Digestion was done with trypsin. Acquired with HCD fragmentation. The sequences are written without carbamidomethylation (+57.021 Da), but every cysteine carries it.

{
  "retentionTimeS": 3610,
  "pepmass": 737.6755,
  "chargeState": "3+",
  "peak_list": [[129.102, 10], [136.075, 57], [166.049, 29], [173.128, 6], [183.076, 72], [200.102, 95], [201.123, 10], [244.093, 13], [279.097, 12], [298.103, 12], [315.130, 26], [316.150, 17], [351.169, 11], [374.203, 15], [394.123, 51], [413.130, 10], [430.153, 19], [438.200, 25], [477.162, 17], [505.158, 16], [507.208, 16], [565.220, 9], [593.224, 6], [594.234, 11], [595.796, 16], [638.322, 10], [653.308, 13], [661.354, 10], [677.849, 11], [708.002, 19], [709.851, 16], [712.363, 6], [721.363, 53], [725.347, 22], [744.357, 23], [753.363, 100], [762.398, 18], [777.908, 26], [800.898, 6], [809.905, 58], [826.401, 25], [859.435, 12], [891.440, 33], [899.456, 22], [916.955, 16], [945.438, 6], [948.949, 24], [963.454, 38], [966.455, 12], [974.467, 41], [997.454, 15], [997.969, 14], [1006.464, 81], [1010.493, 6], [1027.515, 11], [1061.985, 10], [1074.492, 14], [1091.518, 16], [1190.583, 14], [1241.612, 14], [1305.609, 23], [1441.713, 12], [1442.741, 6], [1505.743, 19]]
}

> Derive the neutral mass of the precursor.
2210.005 Da, the result of (m/z minus 1.00728) times 3.

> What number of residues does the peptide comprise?
It contains 20 residues.

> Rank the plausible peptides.
AQDDYISLDVQHTSSISGM[Oxidation]K
Est. probability: 99%

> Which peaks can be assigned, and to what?
129.10 (y1-H2O); 136.08 (Y immonium); 173.13 (int IS-CO); 183.08 (b2-NH3); 200.10 (b2); 201.12 (int IS); 244.09 (int QD); 279.10 (int DY); 298.10 (b3-NH3); 315.13 (b3); 316.15 (int SLD); 351.17 (y3); 374.20 (y4-CH4SO); 394.12 (int DDY); 413.13 (b4-NH3); 430.15 (b4); 438.20 (y4); 507.21 (int DDYI); 565.22 (a5); 593.22 (b5); 595.80 (y11^2); 638.32 (y6); 653.31 (y12^2); 661.35 (y7-CH4SO); 677.85 (y13-CH4SO^2); 709.85 (y13^2); 721.36 (y14-CH4SO^2); 725.35 (y7); 744.36 (y14-H2O^2); 753.36 (y14^2); 762.40 (y8-CH4SO); 777.91 (y15-CH4SO^2); 800.90 (y15-H2O^2); 809.91 (y15^2); 826.40 (y8); 859.44 (y16-CH4SO^2); 891.44 (y16^2); 899.46 (y9-CH4SO); 916.96 (y17-CH4SO^2); 945.44 (y9-H2O); 948.95 (y17^2); 963.45 (y9); 974.47 (y18-CH4SO^2); 997.45 (y18-H2O^2); 997.97 (y18-NH3^2); 1006.46 (y18^2); 1027.52 (y10-CH4SO); 1061.99 (y19-NH3^2); 1074.49 (y10-NH3); 1091.52 (y10); 1190.58 (y11); 1241.61 (y12-CH4SO); 1305.61 (y12); 1505.74 (y14)

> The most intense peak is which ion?
The ion observed at m/z 753.363 is y14^2. It represents the last 14 residues (SLDVQHTSSISGMK), charge 2+.

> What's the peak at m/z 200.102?
What appears at m/z 200.102 is b2, namely the first 2 residues (AQ), charge 1+.

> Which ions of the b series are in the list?
b2, b3, b4 and b5.